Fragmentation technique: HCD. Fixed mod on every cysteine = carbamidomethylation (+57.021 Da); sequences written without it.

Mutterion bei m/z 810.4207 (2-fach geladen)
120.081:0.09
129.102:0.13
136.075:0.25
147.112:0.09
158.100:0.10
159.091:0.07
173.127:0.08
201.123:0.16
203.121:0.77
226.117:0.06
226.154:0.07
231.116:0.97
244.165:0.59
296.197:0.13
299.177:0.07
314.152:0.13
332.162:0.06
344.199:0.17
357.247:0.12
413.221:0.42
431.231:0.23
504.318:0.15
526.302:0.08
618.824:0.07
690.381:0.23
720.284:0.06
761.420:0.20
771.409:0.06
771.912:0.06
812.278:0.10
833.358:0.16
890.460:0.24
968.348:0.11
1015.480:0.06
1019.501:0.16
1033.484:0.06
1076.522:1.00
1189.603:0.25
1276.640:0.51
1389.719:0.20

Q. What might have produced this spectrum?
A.
1) MVISLGEEAGEFLPK - 99%

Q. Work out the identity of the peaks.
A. 147.112 [y1], 244.165 [y2], 357.247 [y3], 504.318 [y4], 690.381 [y6], 761.420 [y7], 890.460 [y8], 1019.501 [y9], 1076.522 [y10], 1189.603 [y11], 1276.640 [y12], 1389.719 [y13], 231.116 [b2], 344.199 [b3], 431.231 [b4], 129.102 [y1-H2O], 226.154 [y2-H2O], 413.221 [b4-H2O], 526.302 [b5-H2O], 203.121 [a2], 173.127 [int. IS-CO], 201.123 [int. IS], 120.081 [imm. F]